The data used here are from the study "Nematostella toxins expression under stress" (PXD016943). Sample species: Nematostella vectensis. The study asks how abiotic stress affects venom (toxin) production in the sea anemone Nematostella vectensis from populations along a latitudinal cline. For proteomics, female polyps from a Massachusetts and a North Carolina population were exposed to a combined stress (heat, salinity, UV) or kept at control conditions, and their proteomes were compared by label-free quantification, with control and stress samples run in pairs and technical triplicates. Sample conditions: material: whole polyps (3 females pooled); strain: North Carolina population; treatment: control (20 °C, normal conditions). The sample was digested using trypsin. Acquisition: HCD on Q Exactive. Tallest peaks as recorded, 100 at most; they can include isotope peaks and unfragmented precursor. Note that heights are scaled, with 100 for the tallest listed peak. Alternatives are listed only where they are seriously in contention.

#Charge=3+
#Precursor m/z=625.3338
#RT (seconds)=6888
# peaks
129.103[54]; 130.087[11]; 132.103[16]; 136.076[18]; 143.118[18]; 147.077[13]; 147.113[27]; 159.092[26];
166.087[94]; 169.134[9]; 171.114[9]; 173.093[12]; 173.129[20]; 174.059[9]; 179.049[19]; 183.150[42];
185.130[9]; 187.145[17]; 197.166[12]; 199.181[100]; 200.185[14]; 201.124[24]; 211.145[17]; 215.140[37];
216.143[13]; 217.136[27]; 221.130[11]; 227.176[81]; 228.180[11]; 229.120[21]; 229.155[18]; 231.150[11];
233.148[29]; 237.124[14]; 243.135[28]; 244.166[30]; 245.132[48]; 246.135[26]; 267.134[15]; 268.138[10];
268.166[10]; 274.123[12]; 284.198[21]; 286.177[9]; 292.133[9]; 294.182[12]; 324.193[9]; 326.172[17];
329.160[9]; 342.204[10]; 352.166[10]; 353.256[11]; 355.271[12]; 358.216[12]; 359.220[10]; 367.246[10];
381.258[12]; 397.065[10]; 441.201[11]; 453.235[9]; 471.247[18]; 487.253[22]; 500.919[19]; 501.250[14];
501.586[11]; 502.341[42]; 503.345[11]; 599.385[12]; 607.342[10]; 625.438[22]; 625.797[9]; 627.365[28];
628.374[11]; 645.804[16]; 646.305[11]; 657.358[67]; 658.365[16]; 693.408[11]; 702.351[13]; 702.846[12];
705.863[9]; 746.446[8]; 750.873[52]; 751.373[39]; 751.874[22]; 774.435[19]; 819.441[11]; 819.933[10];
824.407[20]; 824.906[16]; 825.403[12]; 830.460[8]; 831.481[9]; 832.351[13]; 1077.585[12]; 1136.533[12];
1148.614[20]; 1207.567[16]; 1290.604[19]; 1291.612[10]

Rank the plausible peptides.
LLFPIDDTEHTLNAFK (99%)

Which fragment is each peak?
y1 at 147.11 | y2 at 294.18 | y7 at 830.46 | y11 at 1290.60 | y11²⁺ at 645.80 | y12²⁺ at 702.35 | y13²⁺ at 750.87 | y13³⁺ at 500.92 | y14²⁺ at 824.41 | b2 at 227.18 | y1-H2O at 129.10 | y1-NH3 at 130.09 | y8-H2O²⁺ at 471.25 | a2 at 199.18 | internal-PID at 326.17 | internal-LFP at 358.22 | internal-PIDD at 441.20 | a2+i at 200.19 | b2+i at 228.18 | y13³⁺+i at 501.25 | y13³⁺+2i at 501.59 | y11²⁺+i at 646.31 | y12²⁺+i at 702.85 | y13²⁺+i at 751.37 | y13²⁺+2i at 751.87 | y14²⁺+i at 824.91 | y14²⁺+2i at 825.40 | y11+i at 1291.61